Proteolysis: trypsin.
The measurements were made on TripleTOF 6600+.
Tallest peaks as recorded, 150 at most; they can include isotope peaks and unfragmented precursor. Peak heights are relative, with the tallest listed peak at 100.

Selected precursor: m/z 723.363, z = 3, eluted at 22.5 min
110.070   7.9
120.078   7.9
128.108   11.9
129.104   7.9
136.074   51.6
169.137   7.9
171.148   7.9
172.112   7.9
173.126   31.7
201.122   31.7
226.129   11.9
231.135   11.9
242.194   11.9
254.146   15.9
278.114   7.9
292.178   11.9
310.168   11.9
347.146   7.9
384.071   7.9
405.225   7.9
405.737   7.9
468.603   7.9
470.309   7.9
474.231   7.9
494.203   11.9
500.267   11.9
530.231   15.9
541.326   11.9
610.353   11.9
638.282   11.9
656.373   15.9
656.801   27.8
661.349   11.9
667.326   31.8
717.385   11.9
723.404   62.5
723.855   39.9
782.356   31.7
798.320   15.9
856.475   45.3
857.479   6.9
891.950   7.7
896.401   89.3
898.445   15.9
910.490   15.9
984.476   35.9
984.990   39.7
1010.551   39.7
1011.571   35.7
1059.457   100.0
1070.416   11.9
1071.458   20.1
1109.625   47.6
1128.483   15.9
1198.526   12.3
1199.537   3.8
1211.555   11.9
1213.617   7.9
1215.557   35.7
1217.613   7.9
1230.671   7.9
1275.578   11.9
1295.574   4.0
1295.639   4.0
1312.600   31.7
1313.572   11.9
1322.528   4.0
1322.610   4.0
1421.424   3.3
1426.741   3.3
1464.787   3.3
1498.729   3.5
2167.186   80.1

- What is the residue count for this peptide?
  A total of 19 residues.

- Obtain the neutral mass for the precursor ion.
  Taking the proton mass 1.00728 off the m/z and then multiplying by 3 gives 2167.067 Da.

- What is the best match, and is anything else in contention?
  VTGEIKDLPGVYNDEDLYK
Confidence in the match: 99%

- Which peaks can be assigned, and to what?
  1059.457 y8, 896.401 y7, 136.074 imm. Y, 1109.625 b11, 856.475 b8, 1010.551 b10, 984.476 y17++, 1215.557 y10, 667.326 y5, 173.126 a2, 201.122 b2, 782.356 y6, 1312.600 y11, 656.801 y11++, 254.146 internal PGV, 530.231 y8++, 1198.526 y10-NH3, 500.267 b5, 610.353 b6-H2O, 278.114 internal YN, 857.479 b8 13C, 1295.574 y11-NH3, 1199.537 y10-NH3 13C

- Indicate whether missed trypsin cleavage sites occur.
  After K6; 1 in total.

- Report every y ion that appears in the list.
  y5, y6, y7, y8, y10, y11 and y17.

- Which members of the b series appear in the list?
  b2, b5, b8, b10 and b11.